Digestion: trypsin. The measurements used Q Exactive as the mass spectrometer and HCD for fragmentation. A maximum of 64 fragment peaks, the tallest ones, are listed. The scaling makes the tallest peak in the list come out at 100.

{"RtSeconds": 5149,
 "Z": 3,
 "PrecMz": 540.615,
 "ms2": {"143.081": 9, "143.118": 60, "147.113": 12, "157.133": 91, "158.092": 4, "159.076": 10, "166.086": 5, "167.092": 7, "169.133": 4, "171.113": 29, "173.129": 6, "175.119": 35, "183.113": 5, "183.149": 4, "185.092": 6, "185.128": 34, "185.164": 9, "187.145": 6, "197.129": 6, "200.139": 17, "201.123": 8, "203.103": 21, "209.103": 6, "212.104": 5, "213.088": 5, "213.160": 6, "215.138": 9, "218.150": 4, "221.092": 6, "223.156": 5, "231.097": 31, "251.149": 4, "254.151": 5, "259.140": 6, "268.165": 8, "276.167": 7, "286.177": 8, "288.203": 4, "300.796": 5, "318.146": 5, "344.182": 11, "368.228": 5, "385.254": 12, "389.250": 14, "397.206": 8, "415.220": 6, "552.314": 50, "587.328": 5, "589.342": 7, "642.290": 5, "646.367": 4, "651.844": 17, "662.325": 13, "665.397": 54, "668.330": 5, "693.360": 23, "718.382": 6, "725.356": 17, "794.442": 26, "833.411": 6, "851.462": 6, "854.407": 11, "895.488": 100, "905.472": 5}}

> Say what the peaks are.
175.119 y(1), 288.203 y(2), 385.254 y(3), 589.342 y(5), 718.382 y(6), 833.411 y(7), 587.328 y(10)++, 651.844 y(11)++, 725.356 y(12)++, 171.113 b(2), 318.146 b(3), 158.092 y(1)-NH3, 368.228 y(3)-NH3, 693.360 y(12)-CH4SO++, 254.151 b(3)-CH4SO, 143.118 a(2)

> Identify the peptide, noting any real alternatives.
AVM[Oxidation]EALRDEGFPIR
Estimated confidence: secure, 99%
Alternatives: n/a

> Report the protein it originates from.
Leucine-rich PPR motif-containing protein, mitochondrial (Lrpprc, Q5SGE0), residues 424 to 437.

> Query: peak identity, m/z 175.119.
The annotation at m/z 175.119 is y(1), which stands for the last residue (R), charge 1+.

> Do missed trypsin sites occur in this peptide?
The peptide has 1, after R7.

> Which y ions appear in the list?
y1, y2, y3, y5, y6, y7, y10, y11 and y12.